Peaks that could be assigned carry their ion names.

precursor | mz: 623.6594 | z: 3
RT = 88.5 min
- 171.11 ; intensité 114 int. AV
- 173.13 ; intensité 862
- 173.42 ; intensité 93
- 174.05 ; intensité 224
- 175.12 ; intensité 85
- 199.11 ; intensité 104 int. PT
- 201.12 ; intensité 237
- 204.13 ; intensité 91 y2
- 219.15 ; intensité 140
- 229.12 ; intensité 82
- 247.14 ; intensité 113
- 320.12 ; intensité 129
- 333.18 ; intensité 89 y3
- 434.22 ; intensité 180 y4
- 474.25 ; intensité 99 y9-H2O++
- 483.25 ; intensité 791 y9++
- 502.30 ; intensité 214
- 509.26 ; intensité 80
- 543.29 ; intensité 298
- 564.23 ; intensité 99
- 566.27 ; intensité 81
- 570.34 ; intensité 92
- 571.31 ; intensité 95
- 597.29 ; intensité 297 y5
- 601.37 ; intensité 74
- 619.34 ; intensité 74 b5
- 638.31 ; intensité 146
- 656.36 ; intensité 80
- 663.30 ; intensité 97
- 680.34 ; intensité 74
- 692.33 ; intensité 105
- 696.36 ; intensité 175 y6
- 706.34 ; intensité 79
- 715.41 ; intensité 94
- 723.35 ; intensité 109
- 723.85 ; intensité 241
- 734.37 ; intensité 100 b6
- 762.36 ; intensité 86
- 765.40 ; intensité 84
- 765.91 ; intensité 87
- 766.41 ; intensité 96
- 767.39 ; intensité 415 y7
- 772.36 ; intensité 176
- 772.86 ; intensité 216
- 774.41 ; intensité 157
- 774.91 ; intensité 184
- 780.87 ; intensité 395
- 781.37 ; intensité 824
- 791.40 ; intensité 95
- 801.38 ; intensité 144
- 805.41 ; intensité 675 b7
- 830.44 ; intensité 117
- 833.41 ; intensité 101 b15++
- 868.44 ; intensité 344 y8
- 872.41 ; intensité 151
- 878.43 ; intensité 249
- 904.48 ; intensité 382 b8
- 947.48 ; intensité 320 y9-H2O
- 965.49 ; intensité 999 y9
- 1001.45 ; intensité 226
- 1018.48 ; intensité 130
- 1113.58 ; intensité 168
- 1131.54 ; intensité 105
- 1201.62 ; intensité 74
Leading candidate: IKDYVDAVPTAVYTEGK - very strong
PTMs: none
Molecular formula: C85H133N19O28
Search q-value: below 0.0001
From protein: Glutamate dehydrogenase (gdhA, A0ABV1DEK8)
Neutral mass: 1867.956 Da
Order not shown by the fragments: I1-V5, G16-K17
Likely co-fragmented peptide: VFEAYGFTKGE, 2+, precursor 624.30. Ions: b2 247.14 | y6 638.31 | y7 801.38 | y8 872.41 | y9 1001.45

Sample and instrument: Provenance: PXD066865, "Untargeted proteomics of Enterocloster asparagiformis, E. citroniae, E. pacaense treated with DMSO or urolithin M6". Sample conditions: material: cell lysate; treatment: vehicle (DMSO); time: 4 h. Digestion of the proteins employed trypsin. The data come from Orbitrap Fusion.